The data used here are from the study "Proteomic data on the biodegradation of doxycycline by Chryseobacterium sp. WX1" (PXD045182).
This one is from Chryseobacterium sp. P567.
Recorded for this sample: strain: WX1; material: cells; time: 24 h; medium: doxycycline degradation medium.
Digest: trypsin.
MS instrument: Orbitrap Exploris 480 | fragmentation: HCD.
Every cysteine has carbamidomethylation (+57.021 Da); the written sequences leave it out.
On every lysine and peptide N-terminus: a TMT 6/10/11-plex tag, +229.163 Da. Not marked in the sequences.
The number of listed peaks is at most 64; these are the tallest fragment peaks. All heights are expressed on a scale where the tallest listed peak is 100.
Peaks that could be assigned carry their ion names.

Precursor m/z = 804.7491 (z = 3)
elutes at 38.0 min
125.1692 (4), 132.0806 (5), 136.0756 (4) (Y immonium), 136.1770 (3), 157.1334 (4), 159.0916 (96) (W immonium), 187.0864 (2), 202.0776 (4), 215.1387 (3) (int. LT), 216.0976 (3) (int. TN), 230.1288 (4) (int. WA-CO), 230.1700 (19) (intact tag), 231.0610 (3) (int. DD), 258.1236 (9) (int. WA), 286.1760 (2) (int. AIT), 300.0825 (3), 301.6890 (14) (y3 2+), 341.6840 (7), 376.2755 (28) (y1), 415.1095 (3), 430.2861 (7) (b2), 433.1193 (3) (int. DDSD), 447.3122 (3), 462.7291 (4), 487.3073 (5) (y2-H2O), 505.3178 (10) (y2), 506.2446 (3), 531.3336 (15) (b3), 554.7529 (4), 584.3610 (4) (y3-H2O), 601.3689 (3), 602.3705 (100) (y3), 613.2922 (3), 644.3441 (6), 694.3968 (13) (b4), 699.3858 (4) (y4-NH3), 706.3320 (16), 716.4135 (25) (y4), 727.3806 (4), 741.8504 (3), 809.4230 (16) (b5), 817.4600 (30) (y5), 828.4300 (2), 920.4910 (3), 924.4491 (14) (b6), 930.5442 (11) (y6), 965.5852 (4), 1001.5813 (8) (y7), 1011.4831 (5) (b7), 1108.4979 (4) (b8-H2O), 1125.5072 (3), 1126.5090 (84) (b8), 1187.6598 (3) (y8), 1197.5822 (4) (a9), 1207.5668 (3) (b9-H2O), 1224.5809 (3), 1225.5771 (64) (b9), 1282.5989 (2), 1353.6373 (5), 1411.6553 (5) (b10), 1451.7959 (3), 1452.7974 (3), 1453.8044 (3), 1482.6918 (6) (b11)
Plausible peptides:
1. SLTYDDSDVWAITNPEK (prob. 0.99)
PTMs: only the fixed ones
Molecular formula: C102[13C]8H168N22[15N]2O36
Theoretical neutral mass: 2411.2262 Da
Mass error: -0.3 ppm
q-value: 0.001
Precursor neutral mass: 2411.225 Da
Order taken from the database: S1-L2